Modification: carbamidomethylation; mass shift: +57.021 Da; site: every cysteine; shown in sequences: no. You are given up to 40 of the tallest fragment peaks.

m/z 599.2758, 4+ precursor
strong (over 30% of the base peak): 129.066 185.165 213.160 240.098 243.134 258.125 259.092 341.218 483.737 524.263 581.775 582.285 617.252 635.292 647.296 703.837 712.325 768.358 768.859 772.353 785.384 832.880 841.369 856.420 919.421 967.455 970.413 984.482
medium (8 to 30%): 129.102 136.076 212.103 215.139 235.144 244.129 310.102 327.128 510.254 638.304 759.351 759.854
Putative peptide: QQSGSELEELMN[+0.9840]KFHSMNQR, 99%
Modifications: deamidation on N12; Formula: C98H156N30O36S2; Monoisotopic mass: 2393.0740 Da; Bond coverage: 10 of 19; Protein: Epidermal growth factor receptor kinase substrate 8-like protein 2 (EPS8L2, Q9H6S3); Protein positions: 691-710; Neutral mass: 2393.074 Da
Peak labels: 581.78 y9²⁺; 647.30 y10²⁺; 240.10 b2-NH3; 635.29 y5; 712.33 b7-H2O; 703.84 y11²⁺; 970.41 b9-H2O; 919.42 y7; 768.86 y12²⁺ M+1; 258.13 y6³⁺; 772.35 y6; 243.13 int EL; 768.36 y12²⁺; 524.26 y8²⁺; 617.25 b6; 832.88 y13²⁺; 841.37 b8-H2O; 259.09 int EE; 244.13 int N[+0.9840]K; 215.14 int EL-CO; 327.13 b3-NH3; 759.85 y12-H2O²⁺ M+1; 759.35 y12-H2O²⁺

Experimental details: Taxon: Homo sapiens. Protease: trypsin. Fragmented by HCD.